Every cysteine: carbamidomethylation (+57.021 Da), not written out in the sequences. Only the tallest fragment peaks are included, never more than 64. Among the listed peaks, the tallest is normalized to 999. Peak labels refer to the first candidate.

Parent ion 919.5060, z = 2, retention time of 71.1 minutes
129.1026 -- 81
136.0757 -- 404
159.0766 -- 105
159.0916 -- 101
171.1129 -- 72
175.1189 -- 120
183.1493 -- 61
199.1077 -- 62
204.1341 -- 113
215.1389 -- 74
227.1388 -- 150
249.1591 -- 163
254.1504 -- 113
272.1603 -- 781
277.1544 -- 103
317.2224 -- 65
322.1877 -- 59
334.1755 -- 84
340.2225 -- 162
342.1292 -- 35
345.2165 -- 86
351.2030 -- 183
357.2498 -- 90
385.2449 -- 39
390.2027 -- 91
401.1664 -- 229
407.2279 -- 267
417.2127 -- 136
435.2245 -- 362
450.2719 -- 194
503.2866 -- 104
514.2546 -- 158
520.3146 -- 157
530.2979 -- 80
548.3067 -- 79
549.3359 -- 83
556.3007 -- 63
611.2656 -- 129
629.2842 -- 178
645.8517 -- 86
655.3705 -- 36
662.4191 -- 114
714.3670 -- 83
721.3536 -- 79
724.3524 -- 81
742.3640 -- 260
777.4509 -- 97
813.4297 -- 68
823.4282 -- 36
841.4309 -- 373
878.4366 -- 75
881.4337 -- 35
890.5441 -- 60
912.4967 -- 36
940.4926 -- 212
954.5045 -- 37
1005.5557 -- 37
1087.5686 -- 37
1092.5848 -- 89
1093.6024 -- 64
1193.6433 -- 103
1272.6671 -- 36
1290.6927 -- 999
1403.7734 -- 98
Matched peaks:
204.1341: y2
351.2030: y3
450.2719: y4
549.3359: y5
662.4191: y6
777.4509: y7
890.5441: y8
1005.5557: y9
503.2866: y9 2+
1092.5848: y10
1193.6433: y11
1290.6927: y12
645.8517: y12 2+
1403.7734: y13
159.0766: b2
272.1603: b3
435.2245: b4
548.3067: b5
129.1026: y1-H2O
334.1755: y3-NH3
254.1504: b3-H2O
417.2127: b4-H2O
530.2979: b5-H2O
407.2279: a4
520.3146: a5
171.1129: GL internal
199.1077: PT internal
249.1591: LY-CO internal
277.1544: LY internal
401.1664: PTSD internal
514.2546: PTSDI internal
136.0757: immonium Y
Call: TGLYLPTSDIDLVVFGK
Certainty: high
Modifications: none
Elemental formula: C86H136N18O26
Precursor error: +5.5 ppm
Share of listed intensity explained: 66%
Bond coverage: 14 of 16
Observed mass: 1836.997 Da

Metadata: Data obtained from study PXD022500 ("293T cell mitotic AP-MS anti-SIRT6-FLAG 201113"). This sample is of Homo sapiens origin. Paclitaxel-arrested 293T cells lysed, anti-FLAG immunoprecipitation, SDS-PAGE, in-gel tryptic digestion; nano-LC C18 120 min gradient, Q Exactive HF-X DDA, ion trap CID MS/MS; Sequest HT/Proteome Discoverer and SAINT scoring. The sample: strain: HEK293T; material: cells; treatment: paclitaxel (mitotic arrest); time: mitosis; medium: DMEM with 10% fetal bovine serum; extract: anti-FLAG immunoprecipitation, in-gel digest. Enzyme used for proteolysis: trypsin. The method of fragmentation was HCD.